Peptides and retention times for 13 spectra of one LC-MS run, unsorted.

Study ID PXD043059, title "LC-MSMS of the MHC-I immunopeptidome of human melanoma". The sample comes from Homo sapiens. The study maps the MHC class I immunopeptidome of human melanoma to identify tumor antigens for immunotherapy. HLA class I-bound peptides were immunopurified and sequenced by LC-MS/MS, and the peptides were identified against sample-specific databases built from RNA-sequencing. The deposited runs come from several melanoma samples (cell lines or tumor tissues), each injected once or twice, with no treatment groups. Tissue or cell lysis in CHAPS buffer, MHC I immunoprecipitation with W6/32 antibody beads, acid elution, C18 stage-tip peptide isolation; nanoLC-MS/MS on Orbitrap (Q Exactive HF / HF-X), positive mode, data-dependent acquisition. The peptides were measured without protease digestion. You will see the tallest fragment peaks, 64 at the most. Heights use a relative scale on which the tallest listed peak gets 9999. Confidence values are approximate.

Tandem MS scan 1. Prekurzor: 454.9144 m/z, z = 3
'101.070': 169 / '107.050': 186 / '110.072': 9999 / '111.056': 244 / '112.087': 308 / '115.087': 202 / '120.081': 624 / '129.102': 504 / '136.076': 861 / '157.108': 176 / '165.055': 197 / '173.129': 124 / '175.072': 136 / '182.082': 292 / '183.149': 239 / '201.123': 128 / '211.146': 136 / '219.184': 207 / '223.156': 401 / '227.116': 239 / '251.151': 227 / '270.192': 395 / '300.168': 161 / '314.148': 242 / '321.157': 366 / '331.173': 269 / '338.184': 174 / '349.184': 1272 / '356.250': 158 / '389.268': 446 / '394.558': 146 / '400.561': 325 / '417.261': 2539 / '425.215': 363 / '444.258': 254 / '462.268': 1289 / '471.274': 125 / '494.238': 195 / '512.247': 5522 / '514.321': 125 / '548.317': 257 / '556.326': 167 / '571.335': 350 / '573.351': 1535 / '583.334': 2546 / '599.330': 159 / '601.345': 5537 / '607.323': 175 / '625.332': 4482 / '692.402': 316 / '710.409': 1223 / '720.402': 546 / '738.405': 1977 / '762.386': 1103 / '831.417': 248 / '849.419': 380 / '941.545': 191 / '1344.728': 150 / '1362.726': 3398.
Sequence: RIFPSHISSRY (almost certain)
Labelled peaks:
182.082	y1
338.184	y2
425.215	y3
512.247	y4
625.332	y5
762.386	y6
849.419	y7
270.192	b2
417.261	b3
514.321	b4
601.345	b5
738.405	b6
321.157	y2-17
494.238	y4-18
607.323	y5-18
831.417	y7-18
583.334	b5-18
720.402	b6-18
389.268	a3
573.351	a5
710.409	a6
1362.726	precursor
173.129	int IS-28
175.072	int SS
201.123	int IS
223.156	int HI-28
251.151	int HI
331.173	int SSR
444.258	int ISSR
110.072	immonium H
112.087	immonium R-17
120.081	immonium F
136.076	immonium Y
Eluted at 46.8 min

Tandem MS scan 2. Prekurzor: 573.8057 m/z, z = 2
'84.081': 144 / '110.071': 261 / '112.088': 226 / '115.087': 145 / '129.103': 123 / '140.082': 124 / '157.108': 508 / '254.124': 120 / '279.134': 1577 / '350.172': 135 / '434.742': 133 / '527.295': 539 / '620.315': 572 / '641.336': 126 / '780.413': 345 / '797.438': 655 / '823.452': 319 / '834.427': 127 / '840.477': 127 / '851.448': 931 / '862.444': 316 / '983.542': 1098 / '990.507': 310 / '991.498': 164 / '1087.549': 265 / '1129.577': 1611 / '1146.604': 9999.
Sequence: RQLENRAPY (almost certain)
Labelled peaks:
279.134	y2
350.172	y3
620.315	y5
862.444	y7
990.507	y8
527.295	b4
641.336	b5
797.438	b6
434.742	b7^2
780.413	b6-17
851.448	b7-17
1146.604	precursor
112.088	immonium R-17
Eluted at 30.9 min

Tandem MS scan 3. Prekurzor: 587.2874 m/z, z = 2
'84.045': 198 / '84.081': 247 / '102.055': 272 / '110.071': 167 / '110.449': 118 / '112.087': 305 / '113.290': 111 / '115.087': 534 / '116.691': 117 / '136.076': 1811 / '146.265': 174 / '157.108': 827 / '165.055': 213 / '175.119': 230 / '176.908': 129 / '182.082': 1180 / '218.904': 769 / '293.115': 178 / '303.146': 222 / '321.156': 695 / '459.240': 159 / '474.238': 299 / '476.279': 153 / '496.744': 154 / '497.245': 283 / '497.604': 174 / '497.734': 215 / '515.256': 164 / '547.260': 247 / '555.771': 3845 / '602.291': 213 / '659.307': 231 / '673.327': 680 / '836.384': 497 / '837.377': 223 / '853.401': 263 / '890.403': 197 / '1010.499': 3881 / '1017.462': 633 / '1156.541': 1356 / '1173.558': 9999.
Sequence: RQTESAYRY (almost certain)
Labelled peaks:
182.082	y1
659.307	y5
1017.462	y8
515.256	b4
602.291	b5
673.327	b6
836.384	b7
496.744	b8^2
321.156	y2-17
497.245	b4-18
1173.558	precursor
84.045	immonium E-18
102.055	immonium E
112.087	immonium R-17
136.076	immonium Y
Eluted at 27.3 min

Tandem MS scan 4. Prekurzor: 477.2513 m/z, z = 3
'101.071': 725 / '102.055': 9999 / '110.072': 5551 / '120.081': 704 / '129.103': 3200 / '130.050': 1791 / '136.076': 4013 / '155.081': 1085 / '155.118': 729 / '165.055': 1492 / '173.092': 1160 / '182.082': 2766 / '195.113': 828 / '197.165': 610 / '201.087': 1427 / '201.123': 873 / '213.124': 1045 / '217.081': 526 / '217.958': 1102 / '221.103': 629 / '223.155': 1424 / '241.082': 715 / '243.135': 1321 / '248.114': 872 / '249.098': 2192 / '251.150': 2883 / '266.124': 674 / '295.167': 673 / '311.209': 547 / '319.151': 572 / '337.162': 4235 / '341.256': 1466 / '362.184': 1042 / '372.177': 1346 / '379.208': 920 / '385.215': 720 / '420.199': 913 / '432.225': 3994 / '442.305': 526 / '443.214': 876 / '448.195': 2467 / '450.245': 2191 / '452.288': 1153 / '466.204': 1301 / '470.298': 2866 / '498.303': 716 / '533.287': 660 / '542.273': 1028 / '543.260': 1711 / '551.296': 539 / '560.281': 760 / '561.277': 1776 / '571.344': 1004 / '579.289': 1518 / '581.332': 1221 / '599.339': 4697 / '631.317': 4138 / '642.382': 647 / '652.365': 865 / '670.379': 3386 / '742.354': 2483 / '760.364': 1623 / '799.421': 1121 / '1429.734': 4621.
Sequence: KVLEEAEAQHLY (almost certain)
Labelled peaks:
182.082	y1
295.167	y2
432.225	y3
560.281	y4
631.317	y5
760.364	y6
341.256	b3
470.298	b4
599.339	b5
670.379	b6
799.421	b7
542.273	y4-18
543.260	y4-17
742.354	y6-18
452.288	b4-18
581.332	b5-18
652.365	b6-18
442.305	a4
571.344	a5
642.382	a6
1429.734	precursor
173.092	int EA-28
201.087	int EA
223.155	int HL-28
243.135	int LE
251.150	int HL
266.124	int QH
337.162	int AQH
372.177	int LEE
379.208	int QHL
443.214	int LEEA
450.245	int AQHL
466.204	int EAQH
101.071	immonium Q
102.055	immonium E
110.072	immonium H
136.076	immonium Y
Eluted at 52.8 min

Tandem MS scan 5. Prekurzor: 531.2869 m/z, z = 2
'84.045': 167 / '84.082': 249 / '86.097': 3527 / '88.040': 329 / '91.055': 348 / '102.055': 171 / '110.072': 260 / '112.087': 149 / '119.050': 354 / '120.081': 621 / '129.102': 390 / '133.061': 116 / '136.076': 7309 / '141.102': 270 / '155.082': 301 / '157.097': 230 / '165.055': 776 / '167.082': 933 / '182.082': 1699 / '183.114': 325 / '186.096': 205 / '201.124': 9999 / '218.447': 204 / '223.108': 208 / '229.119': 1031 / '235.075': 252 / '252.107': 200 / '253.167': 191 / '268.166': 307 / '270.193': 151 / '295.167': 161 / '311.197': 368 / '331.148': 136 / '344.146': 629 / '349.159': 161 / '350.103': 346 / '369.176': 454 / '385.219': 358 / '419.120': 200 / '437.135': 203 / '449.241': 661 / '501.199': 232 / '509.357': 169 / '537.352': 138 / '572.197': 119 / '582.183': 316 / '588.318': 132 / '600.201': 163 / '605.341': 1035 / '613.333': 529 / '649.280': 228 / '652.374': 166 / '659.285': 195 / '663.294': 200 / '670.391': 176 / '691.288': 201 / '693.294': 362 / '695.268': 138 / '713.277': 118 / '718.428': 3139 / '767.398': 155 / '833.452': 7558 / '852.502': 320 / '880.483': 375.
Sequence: DIDIRPGLY (almost certain)
Labelled peaks:
182.082	y1
295.167	y2
449.241	y4
605.341	y5
718.428	y6
833.452	y7
229.119	b2
344.146	b3
613.333	b5
588.318	y5-17
88.040	a1
201.124	a2
155.082	int PG
268.166	int PGL
270.193	int IR
385.219	int DIR
86.097	immonium L/I
112.087	immonium R-17
136.076	immonium Y
Eluted at 76.7 min

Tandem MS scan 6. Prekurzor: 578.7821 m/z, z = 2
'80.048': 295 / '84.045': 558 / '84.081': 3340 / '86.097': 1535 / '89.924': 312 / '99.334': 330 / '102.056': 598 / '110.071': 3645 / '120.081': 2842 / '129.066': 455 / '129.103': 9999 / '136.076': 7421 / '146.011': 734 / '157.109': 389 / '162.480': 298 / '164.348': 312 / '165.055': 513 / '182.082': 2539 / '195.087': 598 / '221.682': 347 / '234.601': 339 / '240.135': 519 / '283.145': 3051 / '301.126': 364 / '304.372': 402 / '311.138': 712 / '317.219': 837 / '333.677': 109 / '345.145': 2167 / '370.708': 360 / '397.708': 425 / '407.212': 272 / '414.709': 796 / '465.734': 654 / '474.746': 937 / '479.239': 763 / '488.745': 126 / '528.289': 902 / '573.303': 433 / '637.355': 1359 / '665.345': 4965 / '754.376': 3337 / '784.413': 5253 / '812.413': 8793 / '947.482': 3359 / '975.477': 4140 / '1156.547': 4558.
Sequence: RGKEGHFYY (highly likely)
Labelled peaks:
182.082	y1
345.145	y2
528.289	b5
665.345	b6
812.413	b7
975.477	b8
397.708	b7-18^2
479.239	b8-18^2
637.355	a6
947.482	a8
1156.547	precursor
195.087	int GH
283.145	int FY-28
311.138	int FY
84.045	immonium E-18
84.081	immonium K-17
102.056	immonium E
110.071	immonium H
120.081	immonium F
136.076	immonium Y
Eluted at 32.2 min

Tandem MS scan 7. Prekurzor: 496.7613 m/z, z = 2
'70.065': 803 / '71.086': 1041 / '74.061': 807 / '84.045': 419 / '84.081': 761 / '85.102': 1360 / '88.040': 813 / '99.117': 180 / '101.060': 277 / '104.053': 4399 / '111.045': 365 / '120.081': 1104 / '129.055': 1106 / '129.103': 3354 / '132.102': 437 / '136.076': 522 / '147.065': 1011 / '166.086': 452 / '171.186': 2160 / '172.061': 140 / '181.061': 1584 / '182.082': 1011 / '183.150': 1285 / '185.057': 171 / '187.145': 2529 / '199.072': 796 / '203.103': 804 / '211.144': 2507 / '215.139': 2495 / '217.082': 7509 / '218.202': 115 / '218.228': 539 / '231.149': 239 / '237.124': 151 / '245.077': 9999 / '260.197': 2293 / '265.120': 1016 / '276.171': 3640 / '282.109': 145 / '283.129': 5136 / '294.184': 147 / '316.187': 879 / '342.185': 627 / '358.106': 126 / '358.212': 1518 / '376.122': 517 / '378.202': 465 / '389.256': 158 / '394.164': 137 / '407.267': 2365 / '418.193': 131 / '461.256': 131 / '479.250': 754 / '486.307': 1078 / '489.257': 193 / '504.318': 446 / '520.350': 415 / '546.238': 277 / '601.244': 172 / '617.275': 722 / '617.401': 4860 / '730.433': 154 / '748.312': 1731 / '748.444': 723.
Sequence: DEMPIFKL (almost certain)
Labelled peaks:
132.102	y1
260.197	y2
407.267	y3
520.350	y4
617.401	y5
748.444	y6
245.077	b2
376.122	b3
389.256	y3-18
358.106	b3-18
88.040	a1
217.082	a2
183.150	int PI-28
211.144	int PI
276.171	int FK
342.185	int MPI
358.212	int PIF
486.307	int PIFK
489.257	int MPIF
70.065	immonium P
84.045	immonium E-18
84.081	immonium K-17
104.053	immonium M
120.081	immonium F
Eluted at 94.7 min

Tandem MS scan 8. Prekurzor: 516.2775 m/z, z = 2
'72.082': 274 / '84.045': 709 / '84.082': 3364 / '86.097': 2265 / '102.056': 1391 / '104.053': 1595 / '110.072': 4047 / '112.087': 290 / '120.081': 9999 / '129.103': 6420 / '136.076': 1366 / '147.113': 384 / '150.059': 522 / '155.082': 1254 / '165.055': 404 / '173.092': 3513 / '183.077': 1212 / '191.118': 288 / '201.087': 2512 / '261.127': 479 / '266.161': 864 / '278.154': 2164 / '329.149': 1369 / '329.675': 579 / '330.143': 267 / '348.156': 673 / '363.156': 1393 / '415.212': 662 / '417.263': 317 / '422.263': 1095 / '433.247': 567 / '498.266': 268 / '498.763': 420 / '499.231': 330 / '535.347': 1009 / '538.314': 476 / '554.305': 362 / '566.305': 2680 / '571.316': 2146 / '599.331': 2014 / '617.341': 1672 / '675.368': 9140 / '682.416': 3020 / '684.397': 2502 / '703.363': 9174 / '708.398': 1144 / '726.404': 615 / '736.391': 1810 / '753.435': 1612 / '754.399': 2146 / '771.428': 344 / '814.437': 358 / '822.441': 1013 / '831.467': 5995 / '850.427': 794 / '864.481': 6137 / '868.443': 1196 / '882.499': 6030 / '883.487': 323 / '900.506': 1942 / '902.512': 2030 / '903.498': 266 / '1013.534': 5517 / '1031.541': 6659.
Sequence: EAFLRHKM (almost certain)
Labelled peaks:
150.059	y1
278.154	y2
415.212	y3
571.316	y4
684.397	y5
831.467	y6
902.512	y7
201.087	b2
348.156	b3
617.341	b5
754.399	b6
882.499	b7
261.127	y2-17
814.437	y6-17
183.077	b2-18
330.143	b3-18
599.331	b5-18
736.391	b6-18
864.481	b7-18
102.056	a1
173.092	a2
726.404	a6
1031.541	precursor
266.161	int HK
417.263	int FLR
422.263	int RHK
535.347	int LRHK
84.045	immonium E-18
84.082	immonium K-17
86.097	immonium L/I
104.053	immonium M
110.072	immonium H
112.087	immonium R-17
120.081	immonium F
Eluted at 33.8 min

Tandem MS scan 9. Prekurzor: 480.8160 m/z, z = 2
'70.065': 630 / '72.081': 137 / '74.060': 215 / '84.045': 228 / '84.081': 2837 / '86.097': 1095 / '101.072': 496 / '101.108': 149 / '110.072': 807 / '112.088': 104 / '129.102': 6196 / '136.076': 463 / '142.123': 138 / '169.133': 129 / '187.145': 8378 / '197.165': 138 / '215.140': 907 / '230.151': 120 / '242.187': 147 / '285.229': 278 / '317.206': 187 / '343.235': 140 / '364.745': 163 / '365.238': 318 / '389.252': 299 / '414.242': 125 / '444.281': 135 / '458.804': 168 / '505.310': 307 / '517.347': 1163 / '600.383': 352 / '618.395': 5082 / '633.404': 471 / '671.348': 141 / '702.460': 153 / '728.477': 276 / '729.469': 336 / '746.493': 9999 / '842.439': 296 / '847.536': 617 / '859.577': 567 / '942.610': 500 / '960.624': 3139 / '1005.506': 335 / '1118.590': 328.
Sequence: TIKTKRTI (almost certain)
Labelled peaks:
389.252	y3
517.347	y4
618.395	y5
746.493	y6
859.577	y7
215.140	b2
343.235	b3
444.281	b4
728.477	b6
364.745	b6^2
600.383	y5-18
729.469	y6-17
365.238	y6-17^2
74.060	a1
187.145	a2
960.624	precursor
230.151	int KT
242.187	int IK
84.081	immonium K-17
86.097	immonium L/I
101.108	immonium K
112.088	immonium R-17
Eluted at 18.0 min

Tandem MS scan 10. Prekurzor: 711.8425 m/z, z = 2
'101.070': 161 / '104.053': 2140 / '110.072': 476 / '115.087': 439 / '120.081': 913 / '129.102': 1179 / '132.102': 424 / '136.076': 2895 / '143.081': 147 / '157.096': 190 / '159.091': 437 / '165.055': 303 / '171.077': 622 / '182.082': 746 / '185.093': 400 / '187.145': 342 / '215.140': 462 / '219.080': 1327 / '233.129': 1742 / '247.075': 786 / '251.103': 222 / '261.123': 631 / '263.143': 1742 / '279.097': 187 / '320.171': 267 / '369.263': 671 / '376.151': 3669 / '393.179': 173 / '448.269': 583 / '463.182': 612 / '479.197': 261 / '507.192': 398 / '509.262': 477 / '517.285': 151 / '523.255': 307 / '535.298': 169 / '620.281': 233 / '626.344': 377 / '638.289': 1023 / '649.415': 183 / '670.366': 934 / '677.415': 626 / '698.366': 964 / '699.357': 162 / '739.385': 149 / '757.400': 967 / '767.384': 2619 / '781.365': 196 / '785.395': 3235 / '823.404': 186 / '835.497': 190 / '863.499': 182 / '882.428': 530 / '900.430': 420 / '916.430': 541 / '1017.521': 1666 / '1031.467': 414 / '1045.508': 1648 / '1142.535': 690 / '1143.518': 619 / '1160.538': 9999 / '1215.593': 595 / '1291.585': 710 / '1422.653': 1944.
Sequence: RYKSYSPYDML (almost certain)
Labelled peaks:
132.102	y1
263.143	y2
638.289	y5
320.171	b2
448.269	b3
535.298	b4
698.366	b5
785.395	b6
1045.508	b8
523.255	b8^2
1160.538	b9
1291.585	b10
620.281	y5-18
517.285	b4-18
767.384	b6-18
1142.535	b9-18
1143.518	b9-17
670.366	a5
757.400	a6
1017.521	a8
157.096	int SP-28
185.093	int SP
219.080	int DM-28
233.129	int PY-28
247.075	int DM
251.103	int SY
261.123	int PY
279.097	int YD
376.151	int PYD
463.182	int SPYD
507.192	int PYDM
104.053	immonium M
136.076	immonium Y
Eluted at 65.7 min

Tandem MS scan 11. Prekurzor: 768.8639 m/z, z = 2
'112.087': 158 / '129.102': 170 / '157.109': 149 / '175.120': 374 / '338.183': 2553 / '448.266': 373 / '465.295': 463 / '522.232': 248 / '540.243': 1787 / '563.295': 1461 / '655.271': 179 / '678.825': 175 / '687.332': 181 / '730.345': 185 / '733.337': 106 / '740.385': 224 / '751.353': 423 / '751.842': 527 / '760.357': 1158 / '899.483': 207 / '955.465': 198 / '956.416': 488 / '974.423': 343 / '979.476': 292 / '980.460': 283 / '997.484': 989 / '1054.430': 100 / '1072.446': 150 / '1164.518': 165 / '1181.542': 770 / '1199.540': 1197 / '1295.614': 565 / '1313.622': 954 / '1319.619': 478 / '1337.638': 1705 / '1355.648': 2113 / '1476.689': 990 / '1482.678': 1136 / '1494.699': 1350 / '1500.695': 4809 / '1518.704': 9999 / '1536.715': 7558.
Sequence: KYRDRYDSDRY (almost certain)
Labelled peaks:
338.183	y2
540.243	y4
655.271	y5
974.423	y7
448.266	b3
563.295	b4
997.484	b7
1199.540	b9
1355.648	b10
522.232	y4-18
956.416	y7-18
1072.446	y8-17
979.476	b7-18
980.460	b7-17
1181.542	b9-18
1337.638	b10-18
760.357	precursor-17^2
1536.715	precursor
112.087	immonium R-17
Eluted at 23.0 min

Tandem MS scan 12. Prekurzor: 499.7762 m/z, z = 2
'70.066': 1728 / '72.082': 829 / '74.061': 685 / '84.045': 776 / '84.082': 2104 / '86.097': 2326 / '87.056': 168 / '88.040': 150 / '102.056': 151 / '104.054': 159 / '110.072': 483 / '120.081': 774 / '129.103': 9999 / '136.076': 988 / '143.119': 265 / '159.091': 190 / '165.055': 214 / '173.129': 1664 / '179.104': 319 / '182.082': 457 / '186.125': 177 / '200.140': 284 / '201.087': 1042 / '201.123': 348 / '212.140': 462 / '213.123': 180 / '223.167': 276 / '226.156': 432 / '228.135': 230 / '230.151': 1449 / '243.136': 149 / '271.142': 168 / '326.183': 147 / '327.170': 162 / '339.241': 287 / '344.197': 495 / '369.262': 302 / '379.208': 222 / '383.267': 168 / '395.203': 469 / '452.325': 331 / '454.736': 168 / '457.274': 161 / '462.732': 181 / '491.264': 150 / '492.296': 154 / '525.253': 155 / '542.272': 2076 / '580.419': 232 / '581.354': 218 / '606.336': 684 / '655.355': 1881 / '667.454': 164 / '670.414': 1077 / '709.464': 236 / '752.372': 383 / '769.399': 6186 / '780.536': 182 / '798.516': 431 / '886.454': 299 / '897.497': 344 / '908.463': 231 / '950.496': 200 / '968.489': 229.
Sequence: TKNIFGRY (almost certain)
Labelled peaks:
182.082	y1
395.203	y3
542.272	y4
655.355	y5
769.399	y6
897.497	y7
230.151	b2
344.197	b3
457.274	b4
525.253	y4-17
752.372	y6-17
212.140	b2-18
213.123	b2-17
326.183	b3-18
327.170	b3-17
74.061	a1
491.264	precursor-17^2
200.140	int NI-28
228.135	int NI
84.082	immonium K-17
86.097	immonium L/I
87.056	immonium N
120.081	immonium F
136.076	immonium Y
Eluted at 48.8 min

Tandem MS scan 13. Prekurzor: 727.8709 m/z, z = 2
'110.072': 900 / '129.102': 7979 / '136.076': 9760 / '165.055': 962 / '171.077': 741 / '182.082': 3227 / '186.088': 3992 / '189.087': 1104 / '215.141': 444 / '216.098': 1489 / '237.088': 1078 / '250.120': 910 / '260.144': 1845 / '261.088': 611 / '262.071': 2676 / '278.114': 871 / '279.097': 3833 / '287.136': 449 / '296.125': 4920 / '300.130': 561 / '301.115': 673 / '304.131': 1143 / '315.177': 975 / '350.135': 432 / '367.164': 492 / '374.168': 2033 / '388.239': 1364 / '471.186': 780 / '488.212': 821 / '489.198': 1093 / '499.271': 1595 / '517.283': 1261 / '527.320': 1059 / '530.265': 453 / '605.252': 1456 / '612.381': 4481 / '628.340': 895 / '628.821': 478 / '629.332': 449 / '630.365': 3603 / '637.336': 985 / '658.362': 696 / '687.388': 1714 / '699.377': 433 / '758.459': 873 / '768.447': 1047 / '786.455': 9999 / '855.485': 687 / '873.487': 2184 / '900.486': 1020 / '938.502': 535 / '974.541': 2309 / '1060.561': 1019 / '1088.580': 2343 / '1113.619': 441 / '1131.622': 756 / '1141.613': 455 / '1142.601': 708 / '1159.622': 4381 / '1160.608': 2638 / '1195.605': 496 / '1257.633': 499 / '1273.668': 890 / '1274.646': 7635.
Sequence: KMKELGVSTNANY (almost certain)
Labelled peaks:
182.082	y1
296.125	y2
367.164	y3
1195.605	y11
260.144	b2
388.239	b3
517.283	b4
630.365	b5
687.388	b6
786.455	b7
873.487	b8
974.541	b9
1088.580	b10
1159.622	b11
1273.668	b12
637.336	b12^2
278.114	y2-18
279.097	y2-17
350.135	y3-17
499.271	b4-18
768.447	b7-18
855.485	b8-18
1141.613	b11-18
1142.601	b11-17
628.821	b12-17^2
758.459	a7
1131.622	a11
171.077	int ST-18
186.088	int NA
189.087	int ST
216.098	int TN
287.136	int TNA
300.130	int NAN
374.168	int STNA
136.076	immonium Y
Eluted at 45.9 min